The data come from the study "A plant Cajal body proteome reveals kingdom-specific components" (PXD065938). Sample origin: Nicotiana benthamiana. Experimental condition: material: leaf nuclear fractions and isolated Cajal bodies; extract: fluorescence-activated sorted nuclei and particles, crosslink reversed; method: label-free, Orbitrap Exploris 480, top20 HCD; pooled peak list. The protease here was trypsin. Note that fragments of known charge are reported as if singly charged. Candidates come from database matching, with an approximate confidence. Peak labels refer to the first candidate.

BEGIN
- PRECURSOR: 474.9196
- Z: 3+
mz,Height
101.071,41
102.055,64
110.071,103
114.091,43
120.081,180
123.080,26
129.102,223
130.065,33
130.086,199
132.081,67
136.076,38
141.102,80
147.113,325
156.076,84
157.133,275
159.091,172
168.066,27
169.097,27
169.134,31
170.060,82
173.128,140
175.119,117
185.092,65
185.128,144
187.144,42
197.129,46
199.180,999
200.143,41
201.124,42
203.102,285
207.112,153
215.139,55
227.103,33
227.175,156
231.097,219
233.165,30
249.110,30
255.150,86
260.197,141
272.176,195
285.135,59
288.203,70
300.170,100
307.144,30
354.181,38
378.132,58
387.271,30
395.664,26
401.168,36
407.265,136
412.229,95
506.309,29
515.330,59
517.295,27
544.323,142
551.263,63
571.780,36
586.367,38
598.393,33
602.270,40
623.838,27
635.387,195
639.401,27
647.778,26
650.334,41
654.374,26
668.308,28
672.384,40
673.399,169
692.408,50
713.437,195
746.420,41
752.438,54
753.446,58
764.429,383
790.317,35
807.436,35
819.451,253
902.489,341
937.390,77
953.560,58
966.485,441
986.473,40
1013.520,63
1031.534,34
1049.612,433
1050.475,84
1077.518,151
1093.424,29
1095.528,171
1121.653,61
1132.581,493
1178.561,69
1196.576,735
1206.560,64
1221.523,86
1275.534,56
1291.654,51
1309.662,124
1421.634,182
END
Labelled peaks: Q immonium = 101.071 | E immonium = 102.055 | H immonium = 110.071 | F immonium = 120.081 | y1-H2O = 129.102 | y1-NH3 = 130.086 | y1 = 147.113 | a2 = 199.180 | b2 = 227.175 | y2 = 260.197 | int(TEM[Oxidation]) = 378.132 | y3 = 407.265 | y4 = 544.323 | y5 = 672.384 | y6 = 819.451 | y7-CH4SO = 902.489 | y7 = 966.485 | y8-CH4SO = 1031.534 | y8-H2O = 1077.518 | y8 = 1095.528 | y9-CH4SO = 1132.581 | y9-H2O = 1178.561 | y9 = 1196.576 | y10-H2O = 1291.654 | y10 = 1309.662
ID: LITEM[Oxidation]FQHFLK (99%)
Molecular formula: C67H103N15O17S; Calculated mass: 1421.7377 Da; Mass error: -0.5 ppm; Explained intensity: 48%; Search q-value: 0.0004